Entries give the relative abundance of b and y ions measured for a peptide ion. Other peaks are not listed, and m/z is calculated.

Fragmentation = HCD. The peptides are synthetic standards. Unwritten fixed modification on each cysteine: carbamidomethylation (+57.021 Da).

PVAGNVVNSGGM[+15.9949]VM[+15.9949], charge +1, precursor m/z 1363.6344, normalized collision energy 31
166.053 7 y1
197.128 10 b2
265.122 24 y2
268.166 16 b3
325.187 11 b4
412.157 10 y3
439.230 36 b5
469.179 15 y4
526.200 9 y5
538.298 100 b6
613.232 22 y6
637.367 62 b7
727.275 28 y7
751.410 38 b8
826.343 11 y8
838.442 25 b9
895.463 7 b10
952.485 10 b11
1099.520 20 b12
1198.589 10 b13

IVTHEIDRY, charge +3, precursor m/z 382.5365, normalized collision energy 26
182.081 1 y1
213.160 5 b2
226.137 1 b4^2+
290.658 1 b5^2+
338.182 11 y2
416.701 74 y6^2+
451.266 1 b4
453.209 7 y3
467.225 95 y7^2+
516.759 100 y8^2+
566.293 17 y4
580.309 1 b5
695.336 41 y5
832.395 10 y6
933.442 2 y7

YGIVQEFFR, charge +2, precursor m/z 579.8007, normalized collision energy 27
175.119 10 y1
221.092 50 b2
322.187 11 y2
334.176 76 b3
363.682 5 y5^2+
413.216 11 y6^2+
433.245 11 b4
469.256 21 y3
469.758 7 y7^2+
498.269 1 y8^2+
561.303 3 b5
598.298 39 y4
690.346 2 b6
726.357 97 y5
825.425 100 y6
837.414 1 b7
938.509 12 y7
984.483 1 b8
995.531 28 y8

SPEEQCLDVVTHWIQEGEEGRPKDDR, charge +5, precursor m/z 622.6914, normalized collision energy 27
175.119 9 y1
185.092 3 b2
290.146 27 y2
314.135 3 b3
386.855 2 y10^3+
422.225 5 y7^2+
429.869 1 y11^3+
443.177 7 b4
472.555 1 y12^3+
486.746 9 y8^2+
551.268 7 y9^2+
571.236 19 b5
579.779 26 y10^2+
617.963 14 y15^3+
630.321 2 y5
644.300 29 y11^2+
651.645 31 y16^3+
684.668 56 y17^3+
698.314 3 b12^2+
708.329 14 y12^2+
717.691 47 y18^3+
731.266 43 b6
756.033 100 y19^3+
764.871 12 y13^2+
786.422 1 y6
791.354 7 b13^2+
793.728 15 y20^3+
844.351 5 b7
847.071 2 y21^3+
847.896 4 b14^2+
857.911 20 y14^2+
911.925 2 b15^2+
926.440 6 y15^2+
959.378 20 b8
976.964 6 y16^2+
1026.498 2 y17^2+
1058.446 3 b9

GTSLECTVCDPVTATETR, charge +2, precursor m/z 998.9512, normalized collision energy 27
175.119 10 y1
246.108 2 b3
276.167 11 y2
359.193 4 b4
405.209 10 y3
488.235 9 b5
506.257 19 y4
577.294 20 y5
648.266 5 b6
678.342 29 y6
749.313 7 b7
755.337 6 y13^2+
777.410 1 y7
819.859 1 y14^2+
848.382 7 b8
874.463 85 y8
989.490 38 y9
1008.412 2 b9
1123.439 8 b10
1149.521 100 y10
1248.589 41 y11
1319.561 5 b12
1349.637 36 y12
1491.645 4 b14
1509.667 41 y13
1638.710 15 y14

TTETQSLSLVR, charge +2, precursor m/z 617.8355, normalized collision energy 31
175.119 30 y1
203.103 57 b2
332.145 14 b3
387.271 10 y3
433.193 14 b4
474.303 42 y4
561.251 18 b5
567.312 8 y10^2+
587.388 23 y5
674.420 100 y6
802.478 83 y7
903.526 84 y8
1032.568 81 y9

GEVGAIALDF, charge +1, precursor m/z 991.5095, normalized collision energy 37
166.086 17 y1
187.071 100 b2
281.113 44 y2
286.140 79 b3
343.161 39 b4
394.197 4 y3
414.198 96 b5
527.282 19 b6
598.320 10 b7

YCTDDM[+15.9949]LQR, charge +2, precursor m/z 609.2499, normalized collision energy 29
175.119 13 y1
303.178 11 y2
324.101 37 b2
339.666 1 y5^2+
397.179 1 y6^2+
416.262 9 y3
425.149 2 b3
447.703 1 y7^2+
527.718 16 y8^2+
540.176 2 b4
563.297 14 y4
655.203 1 b5
678.324 18 y5
793.351 34 y6
894.399 100 y7
1054.429 15 y8

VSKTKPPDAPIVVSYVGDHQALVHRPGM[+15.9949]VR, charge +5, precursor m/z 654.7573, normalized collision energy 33
175.119 20 y1
187.108 30 b2
274.187 4 y2
315.203 8 b3
369.729 3 b7^2+
416.250 13 b4
427.240 19 y11^3+
427.243 19 b8^2+
434.732 3 y7^2+
462.761 16 b9^2+
472.926 23 y12^3+
484.266 5 y8^2+
511.287 39 b10^2+
530.276 25 y14^3+
540.808 6 y9^2+
544.345 20 b5
563.298 40 y15^3+
567.830 44 b11^2+
575.297 13 y5
576.327 33 y10^2+
617.364 23 b12^2+
617.653 31 y16^3+
640.356 32 y11^2+
646.664 83 y17^3+
679.686 79 y18^3+
707.044 5 b20^3+
708.886 55 y12^2+
710.414 13 b14^2+
712.709 47 y19^3+
750.404 13 y20^3+
766.399 19 y13^2+
768.418 4 b22^3+
782.755 8 y21^3+
794.910 100 y14^2+
806.434 5 y22^3+
844.444 44 y15^2+
853.478 6 b8
877.127 5 y24^3+
909.478 26 y25^3+
924.515 31 b9
925.976 23 y16^2+
969.492 56 y17^2+
1019.026 31 y18^2+
1068.560 13 y19^2+
1134.652 7 b11